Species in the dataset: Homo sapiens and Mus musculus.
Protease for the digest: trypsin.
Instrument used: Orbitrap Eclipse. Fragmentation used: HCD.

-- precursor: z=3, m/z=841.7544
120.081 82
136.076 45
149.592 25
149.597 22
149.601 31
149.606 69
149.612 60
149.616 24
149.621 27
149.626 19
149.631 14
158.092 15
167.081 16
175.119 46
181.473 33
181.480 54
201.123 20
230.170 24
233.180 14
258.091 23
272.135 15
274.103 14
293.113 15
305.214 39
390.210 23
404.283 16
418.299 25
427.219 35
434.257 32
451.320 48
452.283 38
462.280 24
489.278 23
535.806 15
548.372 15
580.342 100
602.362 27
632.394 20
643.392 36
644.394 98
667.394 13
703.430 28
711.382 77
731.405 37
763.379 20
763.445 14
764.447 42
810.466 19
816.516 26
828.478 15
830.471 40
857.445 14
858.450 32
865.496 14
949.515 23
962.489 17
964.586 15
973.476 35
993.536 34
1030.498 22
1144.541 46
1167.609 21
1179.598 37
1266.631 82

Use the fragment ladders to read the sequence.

With m/z 841.7544 and charge 3+, the precursor has a neutral mass of 2522.241 Da.

Take water plus a proton (19.018) as the start and read the y series from the C-terminus:
y1 175.119: +156.101 = R
y3 390.210: +215.091 = a gap that could be N + T, or Q + S
y4 489.278: +99.068 = V
y5 602.362: +113.084 = L/I
y6 731.405: +129.043 = E
y7 830.471: +99.066 = V
y8 993.536: +163.065 = Y
y? 1179.598: +186.062 = a gap that could be W, or A + D, or E + G
y? 1266.631: +87.033 = S
From the last y ion to the intact peptide (MH+): 1256.62 = a gap (residues unknown)

b ions, from the N-terminus, starting at a proton (1.007):
b1 452.283: +451.276 = F with the terminal +304.21
b2 580.342: +128.059 = Q
b3 711.382: +131.040 = M
b4 858.450: +147.068 = F
b5 973.476: +115.026 = D
b6 1030.498: +57.022 = G
b7 1144.541: +114.043 = N

From b 1144.541, y 1266.631 and the neutral mass: 113.08 = L/I

These steps get as far as (tmtpro)-FQMFDGNLS<gap 186.062>YVELV<gap 215.091>R, leaving the gaps open. Read L as L or I.

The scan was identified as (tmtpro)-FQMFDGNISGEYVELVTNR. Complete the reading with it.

GE weighs 186.064, for the gap of 186.062.
TN weighs 215.091, for the gap of 215.091.
Total: 2522.244 Da calculated, 2522.241 Da from the precursor.

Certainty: 99%
Assignments:
120.081 → F immonium
136.076 → Y immonium
158.092 → y1-NH3
175.119 → y1
201.123 → int(IS)
272.135 → y2-NH3
274.103 → int(SGE)
293.113 → int(EY)
305.214 → whole tag
390.210 → y3
452.283 → b1
489.278 → y4
580.342 → b2
602.362 → y5
711.382 → b3
731.405 → y6
830.471 → y7
858.450 → b4
973.476 → b5
993.536 → y8
1030.498 → b6
1144.541 → b7
1179.598 → y10
1266.631 → y11